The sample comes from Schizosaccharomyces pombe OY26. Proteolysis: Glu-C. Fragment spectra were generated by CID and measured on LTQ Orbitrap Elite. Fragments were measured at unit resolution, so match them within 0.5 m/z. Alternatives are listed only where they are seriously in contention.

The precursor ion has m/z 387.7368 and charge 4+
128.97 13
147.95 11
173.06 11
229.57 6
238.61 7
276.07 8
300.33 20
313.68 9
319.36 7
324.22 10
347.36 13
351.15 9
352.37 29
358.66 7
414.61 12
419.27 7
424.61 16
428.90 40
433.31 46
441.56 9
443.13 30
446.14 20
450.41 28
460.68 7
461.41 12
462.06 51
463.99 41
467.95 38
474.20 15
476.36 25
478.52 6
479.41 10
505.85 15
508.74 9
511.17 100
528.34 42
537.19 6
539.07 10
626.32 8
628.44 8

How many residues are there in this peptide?
Its length is 13 residues.

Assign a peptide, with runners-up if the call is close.
QGVRKIYVKSIKE
Conf.: 95%

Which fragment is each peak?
{"y1+": 147.95, "y2+": 276.07, "y4+": 476.36, "y4++": 238.61, "y6++": 352.37, "y12+++": 474.20, "b9++": 537.19, "b12+++": 467.95, "b8-H2O++": 463.99}

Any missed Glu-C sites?
No missed sites.